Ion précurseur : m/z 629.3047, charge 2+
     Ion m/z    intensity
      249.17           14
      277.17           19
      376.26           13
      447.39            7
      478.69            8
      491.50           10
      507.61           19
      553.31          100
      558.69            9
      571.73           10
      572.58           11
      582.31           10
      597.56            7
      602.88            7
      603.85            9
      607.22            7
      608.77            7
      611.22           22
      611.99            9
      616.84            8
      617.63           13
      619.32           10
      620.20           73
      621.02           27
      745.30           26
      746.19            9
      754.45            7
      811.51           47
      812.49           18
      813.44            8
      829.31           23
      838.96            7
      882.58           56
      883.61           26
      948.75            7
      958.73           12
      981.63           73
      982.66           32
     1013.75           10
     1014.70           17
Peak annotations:
754.45 y6
811.51 y7
882.58 y8
981.63 y9
491.50 y9++
277.17 b2
376.26 b3
447.39 b4
619.32 b6
948.75 b9
249.17 a2
620.20 precursor-H2O++
812.49 y7 isotope
883.61 y8 isotope
982.66 y9 isotope
Best hit: IYVAGDEAEYK, confident
Modified residues: none | Molecular formula: C57H84N12O20 | Calculated monoisotopic mass: 1256.5925 Da | Intensity explained: 51% | Backbone bonds with an ion: 6 of 10 | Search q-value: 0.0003 | Measured neutral mass: 1256.595 Da | Stretches of unproven order: I1-Y2, E7-E9, Y10-K11

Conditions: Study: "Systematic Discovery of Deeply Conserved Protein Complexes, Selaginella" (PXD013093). The sample is from Selaginella moellendorffii. Recorded for this sample: run type: fraction series; material: green tissue; extract: native protein extract, size exclusion chromatography; fraction: SEC fraction 05. Digestion of the proteins employed trypsin. The instrument used was Orbitrap Fusion Lumos. Expect fragment mass errors of up to 0.5 m/z.